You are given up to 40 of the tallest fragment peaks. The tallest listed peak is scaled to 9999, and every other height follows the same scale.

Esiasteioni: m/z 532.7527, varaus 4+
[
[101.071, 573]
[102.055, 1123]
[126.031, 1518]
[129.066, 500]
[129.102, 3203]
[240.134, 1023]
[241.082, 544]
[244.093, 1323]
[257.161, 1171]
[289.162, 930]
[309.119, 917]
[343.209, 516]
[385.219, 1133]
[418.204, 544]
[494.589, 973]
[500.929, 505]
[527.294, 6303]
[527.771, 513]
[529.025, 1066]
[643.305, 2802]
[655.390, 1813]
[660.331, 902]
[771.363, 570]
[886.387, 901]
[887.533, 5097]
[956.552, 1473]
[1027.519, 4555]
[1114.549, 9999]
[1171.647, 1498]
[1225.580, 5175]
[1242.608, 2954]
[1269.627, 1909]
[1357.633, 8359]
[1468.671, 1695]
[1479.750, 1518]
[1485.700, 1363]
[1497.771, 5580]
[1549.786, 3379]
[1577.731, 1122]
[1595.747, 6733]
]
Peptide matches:
- KQQEEQDQSNEEKPSPAR (prob. 99%)
Elemental formula: C85H138N28O36 | Calculated monoisotopic mass: 2126.9829 Da | Mass error: -0.5 ppm | Backbone bonds with an ion: 10 of 17 | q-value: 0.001 | From protein: Delta(14)-sterol reductase (A0A913Y645) | Precursor neutral mass: 2126.982 Da
Explained peaks:
[
[101.071, 573] imm Q
[102.055, 1123] imm E
[126.031, 1518] ?
[129.066, 500] ?
[129.102, 3203] ?
[240.134, 1023] b2-17
[241.082, 544] ?
[244.093, 1323] int(QD)
[257.161, 1171] b2
[289.162, 930] ?
[309.119, 917] ?
[343.209, 516] y3
[385.219, 1133] b3
[418.204, 544] ?
[494.589, 973] ?
[500.929, 505] ?
[527.294, 6303] y5
[527.771, 513] ?
[529.025, 1066] ?
[643.305, 2802] b5
[655.390, 1813] y6
[660.331, 902] ?
[771.363, 570] b6
[886.387, 901] b7
[887.533, 5097] ?
[956.552, 1473] ?
[1027.519, 4555] y9
[1114.549, 9999] y10
[1171.647, 1498] ?
[1225.580, 5175] y11-17
[1242.608, 2954] y11
[1269.627, 1909] ?
[1357.633, 8359] y12
[1468.671, 1695] y13-17
[1479.750, 1518] ?
[1485.700, 1363] y13
[1497.771, 5580] ?
[1549.786, 3379] ?
[1577.731, 1122] ?
[1595.747, 6733] ?
]

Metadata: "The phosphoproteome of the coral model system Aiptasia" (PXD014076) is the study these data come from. The sample is from Exaiptasia diaphana. Recorded for this sample: material: whole anemones; extract: TiO2 phosphopeptide enrichment after high pH fractionation. Protease used: trypsin. Fragment peaks have been charge-reduced to 1+ wherever their charge could be determined.